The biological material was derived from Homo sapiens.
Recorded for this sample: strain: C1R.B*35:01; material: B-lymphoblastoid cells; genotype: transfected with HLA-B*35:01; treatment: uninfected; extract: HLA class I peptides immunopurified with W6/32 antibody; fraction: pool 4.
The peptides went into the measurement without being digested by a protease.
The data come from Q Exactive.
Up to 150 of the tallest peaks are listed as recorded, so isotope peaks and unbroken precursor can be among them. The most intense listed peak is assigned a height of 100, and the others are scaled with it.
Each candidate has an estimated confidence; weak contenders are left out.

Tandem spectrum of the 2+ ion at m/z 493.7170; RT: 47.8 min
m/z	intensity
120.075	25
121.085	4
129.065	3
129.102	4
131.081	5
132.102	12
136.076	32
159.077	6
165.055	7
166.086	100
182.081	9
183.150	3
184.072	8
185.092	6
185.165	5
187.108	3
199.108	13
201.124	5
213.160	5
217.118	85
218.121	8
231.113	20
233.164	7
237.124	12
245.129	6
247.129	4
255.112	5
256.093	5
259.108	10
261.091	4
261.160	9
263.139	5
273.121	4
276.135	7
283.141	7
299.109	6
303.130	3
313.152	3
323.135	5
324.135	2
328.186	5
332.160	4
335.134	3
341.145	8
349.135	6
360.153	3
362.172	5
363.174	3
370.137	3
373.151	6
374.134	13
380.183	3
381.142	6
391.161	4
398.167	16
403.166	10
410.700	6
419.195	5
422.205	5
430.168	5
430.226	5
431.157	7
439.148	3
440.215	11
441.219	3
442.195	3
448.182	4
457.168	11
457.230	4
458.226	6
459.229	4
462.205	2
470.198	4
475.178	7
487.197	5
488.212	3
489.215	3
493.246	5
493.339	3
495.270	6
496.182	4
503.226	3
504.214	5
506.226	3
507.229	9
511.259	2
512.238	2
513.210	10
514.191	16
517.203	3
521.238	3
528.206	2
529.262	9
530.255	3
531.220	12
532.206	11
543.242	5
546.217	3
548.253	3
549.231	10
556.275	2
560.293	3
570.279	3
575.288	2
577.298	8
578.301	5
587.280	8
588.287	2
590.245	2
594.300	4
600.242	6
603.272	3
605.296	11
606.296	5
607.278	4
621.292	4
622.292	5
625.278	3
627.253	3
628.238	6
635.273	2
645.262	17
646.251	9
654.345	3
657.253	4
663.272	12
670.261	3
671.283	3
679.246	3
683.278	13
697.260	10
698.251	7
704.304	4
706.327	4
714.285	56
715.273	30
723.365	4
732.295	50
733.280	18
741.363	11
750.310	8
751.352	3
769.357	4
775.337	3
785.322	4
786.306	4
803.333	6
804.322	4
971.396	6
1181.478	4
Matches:
* QFDGTNSAF: 0.99
Modified residues: none | Elemental formula: C43H59N11O16 | Calculated mass: 985.4141 Da | Precursor error: +5.4 ppm | Backbone bonds with an ion: 7 of 8 | Protein: Cytoskeleton-associated protein 2 (CKAP2, Q8WWK9) | Position in protein: 608-616 | Taxon: Homo sapiens | Measured neutral mass: 985.419 Da | Stretches of unproven order: Q1-F2
Peak identities: 166.086 y1+, 237.124 y2+, 259.108 b2-NH3+, 273.121 GTN internal, 276.135 b2+, 303.130 TNS internal, 360.153 GTNS internal, 373.151 b3-H2O+, 374.134 b3-NH3+, 391.161 b3+, 430.168 b4-H2O+, 431.157 b4-NH3+, 448.182 b4+, 521.238 y5-H2O+, 531.220 b5-H2O+, 532.206 b5-NH3+, 549.231 b5+, 645.262 b6-H2O+, 646.251 b6-NH3+, 663.272 b6+, 732.295 b7-H2O+, 733.280 b7-NH3+, 750.310 b7+, 803.333 b8-H2O+, 804.322 b8-NH3+